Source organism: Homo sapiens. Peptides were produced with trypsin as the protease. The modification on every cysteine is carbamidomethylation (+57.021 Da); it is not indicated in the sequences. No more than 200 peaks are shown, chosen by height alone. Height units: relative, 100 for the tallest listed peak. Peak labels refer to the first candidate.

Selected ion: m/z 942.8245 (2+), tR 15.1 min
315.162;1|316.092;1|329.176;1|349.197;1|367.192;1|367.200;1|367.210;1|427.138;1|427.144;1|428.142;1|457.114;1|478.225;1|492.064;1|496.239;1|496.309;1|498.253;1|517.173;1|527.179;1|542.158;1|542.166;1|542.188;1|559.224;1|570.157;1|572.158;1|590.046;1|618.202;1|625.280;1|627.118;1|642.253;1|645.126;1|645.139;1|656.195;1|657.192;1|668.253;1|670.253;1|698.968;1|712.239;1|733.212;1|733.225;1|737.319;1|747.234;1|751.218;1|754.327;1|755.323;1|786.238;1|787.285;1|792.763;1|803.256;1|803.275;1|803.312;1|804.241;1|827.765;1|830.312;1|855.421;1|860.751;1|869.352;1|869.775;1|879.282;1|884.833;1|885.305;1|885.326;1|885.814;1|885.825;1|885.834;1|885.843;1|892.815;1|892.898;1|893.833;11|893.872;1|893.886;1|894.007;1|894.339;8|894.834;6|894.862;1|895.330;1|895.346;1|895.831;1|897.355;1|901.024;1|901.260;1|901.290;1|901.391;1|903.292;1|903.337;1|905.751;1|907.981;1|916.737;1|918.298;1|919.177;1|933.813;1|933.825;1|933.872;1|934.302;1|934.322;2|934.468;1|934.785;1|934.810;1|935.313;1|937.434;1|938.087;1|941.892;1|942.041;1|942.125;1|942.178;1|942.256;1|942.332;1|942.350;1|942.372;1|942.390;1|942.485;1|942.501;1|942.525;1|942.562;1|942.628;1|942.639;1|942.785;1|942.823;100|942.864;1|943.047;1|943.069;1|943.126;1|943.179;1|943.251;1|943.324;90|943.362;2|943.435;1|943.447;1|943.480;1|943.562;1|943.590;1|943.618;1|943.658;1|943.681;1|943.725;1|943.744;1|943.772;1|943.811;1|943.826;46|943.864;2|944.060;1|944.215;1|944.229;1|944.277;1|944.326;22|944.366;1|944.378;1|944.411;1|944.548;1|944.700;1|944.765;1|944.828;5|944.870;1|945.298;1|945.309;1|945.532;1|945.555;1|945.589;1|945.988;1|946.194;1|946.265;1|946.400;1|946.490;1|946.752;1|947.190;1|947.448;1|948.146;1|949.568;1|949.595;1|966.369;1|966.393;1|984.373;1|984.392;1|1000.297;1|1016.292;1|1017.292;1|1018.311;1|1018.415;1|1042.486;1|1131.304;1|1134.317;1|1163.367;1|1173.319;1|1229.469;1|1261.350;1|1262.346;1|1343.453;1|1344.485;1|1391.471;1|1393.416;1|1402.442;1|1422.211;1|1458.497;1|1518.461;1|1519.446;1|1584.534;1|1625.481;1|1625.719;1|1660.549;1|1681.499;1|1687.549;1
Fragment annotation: [(942.823, "parent(2+)"), (893.833, "parent-H3PO4(2+)"), (754.327, "y6"), (869.352, "y7"), (367.192, "y3"), (933.813, "parent-H2O(2+)"), (1343.453, "y11"), (542.166, "b4"), (625.280, "y5"), (934.302, "parent-NH3(2+)"), (1016.292, "b8"), (901.260, "b7"), (517.173, "b9-H3PO4(2+)"), (1458.497, "y12"), (860.751, "b14-H2O(2+)"), (1131.304, "b9"), (803.275, "b7-H3PO4"), (918.298, "b8-H3PO4"), (496.239, "y4"), (751.218, "b12-NH3(2+)"), (427.138, "b3"), (804.241, "y13-H2O(2+)"), (966.369, "y8-H2O"), (478.225, "y4-H2O"), (984.373, "y8"), (1625.481, "y13"), (786.238, "b6"), (1518.461, "b12"), (559.224, "b5-H3PO4"), (1681.499, "b13"), (869.775, "b14(2+)")]
Interpretation: KMS[+79.9663]DDEDDDEEEYGK
Conf.: 99%
PTMs: phosphorylation on S3
Elemental formula: C71H106N17O39PS
Error: +2.8 ppm
Matched intensity: 35%
Bond coverage: 12 of 14
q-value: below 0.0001
Protein match: Transcription elongation factor SPT6 (SUPT6H, Q7KZ85)
Protein's organism: Homo sapiens
Measured neutral mass: 1883.634 Da
Residues whose order the peaks leave open: K1-M2, D5-E6